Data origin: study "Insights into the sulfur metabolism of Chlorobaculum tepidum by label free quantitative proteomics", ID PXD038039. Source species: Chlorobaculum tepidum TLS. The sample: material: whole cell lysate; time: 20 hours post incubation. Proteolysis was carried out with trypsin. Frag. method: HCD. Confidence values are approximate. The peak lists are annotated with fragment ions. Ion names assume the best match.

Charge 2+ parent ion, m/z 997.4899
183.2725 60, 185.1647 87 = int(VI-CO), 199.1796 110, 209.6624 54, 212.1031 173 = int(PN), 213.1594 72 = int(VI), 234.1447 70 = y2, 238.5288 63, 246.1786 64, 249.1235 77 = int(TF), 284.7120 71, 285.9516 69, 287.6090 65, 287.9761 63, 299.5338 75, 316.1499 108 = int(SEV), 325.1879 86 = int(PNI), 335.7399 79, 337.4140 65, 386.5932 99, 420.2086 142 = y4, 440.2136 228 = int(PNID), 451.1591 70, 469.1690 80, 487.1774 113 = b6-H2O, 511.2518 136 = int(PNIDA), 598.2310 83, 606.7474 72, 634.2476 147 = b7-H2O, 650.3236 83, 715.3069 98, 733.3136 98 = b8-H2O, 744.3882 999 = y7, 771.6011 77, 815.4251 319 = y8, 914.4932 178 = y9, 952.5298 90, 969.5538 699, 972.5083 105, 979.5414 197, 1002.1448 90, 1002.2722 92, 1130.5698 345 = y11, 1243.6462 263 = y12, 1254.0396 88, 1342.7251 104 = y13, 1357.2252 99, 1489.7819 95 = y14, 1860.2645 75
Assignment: DGSGSTFVISEVAPNIDASK
Reliability: very likely
Close rivals: none in contention
Modifications: none
Monoisotopic mass: 1992.9640 Da
Bond coverage: 9 of 19
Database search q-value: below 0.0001
Protein: prolyl oligopeptidase (CT1301, Q8KCV9)
Residues: 117-136
Taxon: Chlorobaculum tepidum
Measured neutral mass: 1992.965 Da
Stretches of unproven order: D1-T6, S10-E11, P14-I16, D17-A18, S19-K20